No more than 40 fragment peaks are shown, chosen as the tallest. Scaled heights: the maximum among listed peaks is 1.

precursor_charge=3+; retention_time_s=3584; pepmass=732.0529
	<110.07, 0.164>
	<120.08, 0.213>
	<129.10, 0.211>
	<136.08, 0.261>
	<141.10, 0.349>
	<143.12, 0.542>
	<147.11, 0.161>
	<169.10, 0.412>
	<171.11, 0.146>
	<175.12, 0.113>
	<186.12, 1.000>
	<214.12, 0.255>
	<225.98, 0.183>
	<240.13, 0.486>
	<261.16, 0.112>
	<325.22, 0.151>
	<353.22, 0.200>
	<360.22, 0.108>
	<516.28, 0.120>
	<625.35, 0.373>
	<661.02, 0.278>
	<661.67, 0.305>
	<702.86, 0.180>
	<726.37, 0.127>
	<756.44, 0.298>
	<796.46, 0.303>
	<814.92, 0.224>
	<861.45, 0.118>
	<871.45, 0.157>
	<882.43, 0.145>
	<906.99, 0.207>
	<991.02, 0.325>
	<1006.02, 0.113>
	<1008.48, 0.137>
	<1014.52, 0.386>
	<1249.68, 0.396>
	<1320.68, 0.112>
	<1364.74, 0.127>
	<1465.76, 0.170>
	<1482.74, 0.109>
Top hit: NVPAALYTDPNEIAQHLSLK
Confidence: strong, 90%
Runners-up: none
Modifications: none
Formula: C98H156N26O31
Monoisotopic mass: 2193.1430 Da
Error: -2.8 ppm
Intensity explained: 65%
Bond coverage: 9 of 19
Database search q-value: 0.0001
Precursor neutral mass: 2193.137 Da
Order taken from the database: N1-V2, P3-A4, P10-I13, A14-L19
What each peak is: [(147.11, "y1 +K"), (796.46, "y7"), (1249.68, "y11"), (625.35, "y11²⁺"), (1364.74, "y12 +D"), (1465.76, "y13 +T"), (814.92, "y14²⁺ +Y"), (871.45, "y15²⁺ +L"), (906.99, "y16²⁺ +A"), (991.02, "y18²⁺ +PA"), (661.02, "y18³⁺"), (214.12, "b2 +NV"), (129.10, "y1-H2O"), (186.12, "a2"), (726.37, "precursor-NH3³⁺"), (141.10, "PA-CO internal"), (169.10, "PA internal"), (240.13, "PAA internal"), (353.22, "PAAL internal"), (516.28, "PAALY internal"), (110.07, "imm. H"), (136.08, "imm. Y")]

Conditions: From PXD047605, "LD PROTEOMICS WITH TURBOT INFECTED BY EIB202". Organism of origin: Scophthalmus maximus. Sample conditions: material: liver lipid droplets; time: 48 hours post-injection; treatment: PBS injection (control). Enzyme: trypsin. The instrument in this experiment was Q Exactive HF; ions were fragmented by HCD.